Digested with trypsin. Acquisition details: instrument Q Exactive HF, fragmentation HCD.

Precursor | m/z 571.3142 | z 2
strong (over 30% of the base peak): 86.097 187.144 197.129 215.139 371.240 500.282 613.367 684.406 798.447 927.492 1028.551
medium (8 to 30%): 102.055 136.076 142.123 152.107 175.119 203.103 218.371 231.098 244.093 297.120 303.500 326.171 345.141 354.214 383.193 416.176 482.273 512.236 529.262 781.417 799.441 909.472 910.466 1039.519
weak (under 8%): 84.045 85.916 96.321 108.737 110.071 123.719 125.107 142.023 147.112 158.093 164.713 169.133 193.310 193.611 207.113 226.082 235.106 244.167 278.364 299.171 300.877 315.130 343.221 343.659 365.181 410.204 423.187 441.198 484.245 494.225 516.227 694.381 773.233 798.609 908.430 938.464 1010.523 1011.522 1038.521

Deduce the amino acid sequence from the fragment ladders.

Since the precursor at m/z 571.3142 has charge 2+, its neutral mass is 1140.614 Da.

In the y series, reading runs from the C-terminus and begins at water plus a proton (19.018):
y1 175.119: +156.101 = R
y3 371.240: +196.121 = a gap that may be P + V (this step gives no order)
y4 500.282: +129.042 = E
y5 613.367: +113.085 = L/I
y6 684.406: +71.039 = A
y7 798.447: +114.041 = N
y8 927.492: +129.045 = E
Taking the last y ion from MH+ leaves 214.13 = a gap that may be L/I + T (this step gives no order)

Start at 1.007 (a proton) and follow the b series from the N-terminus:
b2 215.139: +214.132 = a gap that may be L/I + T (this step gives no order)
b 529.262: +314.123 = a gap that may be Q + W (this step gives no order)

What the steps support is [214.132 Da]ENALE[196.121 Da]R; they leave the rest open. Read L as L or I.

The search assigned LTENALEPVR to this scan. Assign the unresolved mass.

LT accounts for the 214.132 gap (calc. 214.132).
PV accounts for the 196.121 gap (calc. 196.121).
Peptide mass: 1140.614 Da (calculated).

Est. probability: 0.99
Marked peaks:
  84.045 imm. E-H2O
  86.097 imm. L/I
  102.055 imm. E
  158.093 y1-NH3
  175.119 y1
  187.144 a2
  197.129 b2-H2O
  203.103 internal-TE-CO
  215.139 b2
  226.082 internal-EN-H2O
  231.098 internal-TE
  244.093 internal-EN
  297.120 internal-ENA-H2O
  299.171 internal-NAL
  315.130 internal-ENA
  326.171 b3-H2O
  345.141 internal-TEN
  354.214 y3-NH3
  371.240 y3
  416.176 internal-TENA
  441.198 b4-NH3
  482.273 y4-H2O
  500.282 y4
  512.236 b5-NH3
  529.262 b5
  613.367 y5
  684.406 y6
  781.417 y7-NH3
  798.447 y7
  909.472 y8-H2O
  910.466 y8-NH3
  927.492 y8
  1010.523 y9-H2O